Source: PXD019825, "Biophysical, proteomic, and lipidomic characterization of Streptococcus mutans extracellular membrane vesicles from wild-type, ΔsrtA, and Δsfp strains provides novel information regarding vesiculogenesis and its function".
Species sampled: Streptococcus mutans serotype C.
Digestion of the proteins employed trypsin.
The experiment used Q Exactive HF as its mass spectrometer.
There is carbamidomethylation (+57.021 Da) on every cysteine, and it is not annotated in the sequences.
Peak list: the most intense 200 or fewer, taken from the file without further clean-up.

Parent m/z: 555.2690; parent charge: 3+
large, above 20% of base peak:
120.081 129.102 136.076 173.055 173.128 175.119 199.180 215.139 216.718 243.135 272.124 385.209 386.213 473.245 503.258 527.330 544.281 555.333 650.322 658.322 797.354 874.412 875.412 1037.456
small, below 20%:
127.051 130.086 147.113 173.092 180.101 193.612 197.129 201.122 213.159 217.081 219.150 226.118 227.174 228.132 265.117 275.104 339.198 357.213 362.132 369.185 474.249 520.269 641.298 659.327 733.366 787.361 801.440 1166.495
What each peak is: 136.076 [immonium Y]; 173.055 [b(2)]; 175.119 [y(1)]; 193.612 [y(3)^2]; 199.180 [int. LI-CO]; 213.159 [int. VL]; 215.139 [int. IE-CO]; 217.081 [int. SE]; 227.174 [int. LI]; 243.135 [int. IE]; 272.124 [b(3)]; 357.213 [a(4)]; 369.185 [y(3)-NH3]; 385.209 [b(4)]; 386.213 [y(3)]; 473.245 [y(4)]; 474.249 [y(4)+i]; 544.281 [y(5)]; 641.298 [y(6)-NH3]; 658.322 [y(6)]; 659.327 [y(6)+i]; 787.361 [y(7)]; 874.412 [y(8)]; 875.412 [y(8)+i]; 1037.456 [y(9)]; 1166.495 [y(10)]
Proposed peptide: GDVLIEYSENASPNR
Posterior probability: 0.99
Modified residues: none
Elemental formula: C70H110N20O27
Intensity explained: 59%
Bonds covered: 12 of 14
Taxon: Streptococcus mutans
Neutral mass: 1662.785 Da
Order taken from the database: G1-D2, P13-N14